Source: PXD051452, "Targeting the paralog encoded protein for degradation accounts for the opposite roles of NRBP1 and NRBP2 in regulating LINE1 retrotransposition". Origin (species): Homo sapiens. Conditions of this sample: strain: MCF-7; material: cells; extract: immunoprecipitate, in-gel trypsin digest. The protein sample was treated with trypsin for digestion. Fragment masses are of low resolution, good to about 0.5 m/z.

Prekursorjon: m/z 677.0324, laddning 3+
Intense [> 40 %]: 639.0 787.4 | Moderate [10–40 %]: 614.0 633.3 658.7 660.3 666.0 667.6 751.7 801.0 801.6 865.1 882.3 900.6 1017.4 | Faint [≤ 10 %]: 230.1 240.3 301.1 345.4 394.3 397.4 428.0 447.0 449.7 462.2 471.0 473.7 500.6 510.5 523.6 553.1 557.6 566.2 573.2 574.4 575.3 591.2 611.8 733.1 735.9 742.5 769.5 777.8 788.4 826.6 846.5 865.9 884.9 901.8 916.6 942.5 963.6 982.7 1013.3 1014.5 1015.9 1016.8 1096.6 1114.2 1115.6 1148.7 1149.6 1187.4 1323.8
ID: DGQKVESGVLTKPVEAE(me)TK (0.70); DGQKVESGVLTKPVE(me)AETK (0.15)
Labelled peaks under the best match:
230.1	y2-H2O
301.1	b3
394.3	y7^2+
462.2	y4
557.6	b11^2+
573.2	y5-H2O
591.2	y5
639.0	y18^3+
751.7	y14^2+
787.4	y7
788.4	y7 13C
801.0	y15^2+
865.1	y16^2+
882.3	b9-H2O or b17-H2O^2+
900.6	b9
1013.3	b10
1014.5	b10 13C